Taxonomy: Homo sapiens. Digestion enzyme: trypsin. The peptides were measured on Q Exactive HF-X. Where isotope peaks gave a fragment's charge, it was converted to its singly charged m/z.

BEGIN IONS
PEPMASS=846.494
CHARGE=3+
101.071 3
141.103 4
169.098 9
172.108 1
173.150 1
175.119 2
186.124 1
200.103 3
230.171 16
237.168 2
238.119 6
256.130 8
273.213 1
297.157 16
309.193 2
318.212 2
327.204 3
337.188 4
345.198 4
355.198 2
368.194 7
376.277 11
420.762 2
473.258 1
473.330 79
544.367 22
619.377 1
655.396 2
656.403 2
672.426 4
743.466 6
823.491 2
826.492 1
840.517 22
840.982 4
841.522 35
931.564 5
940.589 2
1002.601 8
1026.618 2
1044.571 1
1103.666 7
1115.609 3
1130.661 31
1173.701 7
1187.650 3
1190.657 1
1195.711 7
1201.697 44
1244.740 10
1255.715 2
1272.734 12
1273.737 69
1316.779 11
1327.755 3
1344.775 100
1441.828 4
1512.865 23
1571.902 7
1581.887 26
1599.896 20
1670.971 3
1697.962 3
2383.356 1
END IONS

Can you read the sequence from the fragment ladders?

The precursor appears at m/z 846.494 with charge 3+; its neutral mass is 2536.460 Da.

y-ion series, C-terminus onward, starting at 19.018 (water plus a proton):
y1 376.277: +357.259 = K(+229.16)
y2 473.330: +97.053 = P
y3 544.367: +71.037 = A
y4 672.426: +128.059 = Q
y5 743.466: +71.040 = A
y6 840.517: +97.051 = P
y8 1026.618: +186.101 = a gap consistent with S + V
Step from the final y ion to the whole peptide (MH+): 1510.85 = a gap, not read here

b series, N-terminal end first, starting from the mass of a proton (1.007):
b1 345.198: +344.191 = D with the terminal +229.16
b2 473.258: +128.060 = Q
b4 931.564: +458.306 = a gap consistent with K(+229.16) + T
b5 1002.601: +71.037 = A
b6 1130.661: +128.060 = Q
b7 1201.697: +71.036 = A
b8 1272.734: +71.037 = A
b(n) 1697.962: +425.228 = a gap, not read here

Given the precursor mass, the b ion at 1272.734 and the y ion at 1026.618 break bonds that are 239.12 apart: a gap, not read here

Sequence with mass gaps: [TMT6plex]-DQ[458.306 Da]AQAA[239.12 Da][186.101 Da]PAQAPK[TMT6plex].

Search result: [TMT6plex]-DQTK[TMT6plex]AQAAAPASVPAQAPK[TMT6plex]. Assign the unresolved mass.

458.306: TK[TMT6plex], 458.306 by calculation
239.12: APA, 239.127 by calculation
186.101: SV, 186.100 by calculation
Whole peptide: calculated 2536.458 Da, measured 2536.460.

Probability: 99%
Annotation: 101.071 -> immonium Q; 141.103 -> AP-28 internal; 169.098 -> AP internal; 172.108 -> AQ-28 internal; 200.103 -> AQ internal; 230.171 -> cleaved tag; 237.168 -> y2^2; 238.119 -> PAS-18 internal; 256.130 -> PAS internal; 297.157 -> PAQ internal; 345.198 -> b1; 355.198 -> PASV internal; 368.194 -> PAQA internal; 376.277 -> y1; 420.762 -> y6^2; 473.258 -> b2; 473.330 -> y2; 544.367 -> y3; 655.396 -> y4-17; 672.426 -> y4; 743.466 -> y5; 823.491 -> y6-17; 840.517 -> y6; 931.564 -> b4; 1002.601 -> b5; 1026.618 -> y8; 1130.661 -> b6; 1173.701 -> a7; 1201.697 -> b7; 1244.740 -> a8; 1255.715 -> b8-17; 1272.734 -> b8; 1697.962 -> b13